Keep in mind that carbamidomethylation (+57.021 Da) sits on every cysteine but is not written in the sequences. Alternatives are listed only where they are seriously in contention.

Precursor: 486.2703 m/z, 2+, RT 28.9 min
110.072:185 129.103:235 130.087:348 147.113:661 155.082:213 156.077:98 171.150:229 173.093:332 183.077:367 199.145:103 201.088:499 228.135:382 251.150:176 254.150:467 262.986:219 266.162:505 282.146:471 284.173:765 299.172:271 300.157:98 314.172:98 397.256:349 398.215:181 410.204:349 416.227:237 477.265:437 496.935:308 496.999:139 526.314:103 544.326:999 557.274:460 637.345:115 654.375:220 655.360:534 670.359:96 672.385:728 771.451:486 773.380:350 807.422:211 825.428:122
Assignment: Q[Deamidated]AVQFIHK
Assignment confidence: 99%
Competing matches: n/a
Mods: deamidation on Q1; Formula: C45H70N12O12; Calculated mass: 970.5236 Da; Precursor error: +2.5 ppm; Explained intensity: 77%; Bond coverage: 6 of 7; Neutral mass: 970.526 Da; Residues whose order the peaks leave open: Q1-A2
Fragment annotation: 110.072 (imm(H)) | 129.103 (y1-H2O) | 130.087 (y1-NH3) | 147.113 (y1) | 173.093 (a2) | 183.077 (b2-H2O) | 201.088 (b2) | 228.135 (internal VQ) | 251.150 (internal IH) | 266.162 (y2-H2O) | 282.146 (b3-H2O) | 284.173 (y2) | 299.172 (internal AVQ) | 300.157 (b3) | 397.256 (y3) | 410.204 (b4-H2O) | 477.265 (precursor-H2O++) | 526.314 (y4-H2O) | 544.326 (y4) | 557.274 (b5-H2O) | 655.360 (y5-NH3) | 670.359 (b6-H2O) | 672.385 (y5) | 771.451 (y6) | 807.422 (b7-H2O) | 825.428 (b7)

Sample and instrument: Biological source: Homo sapiens. enzyme=trypsin. Peptide fragmentation: HCD.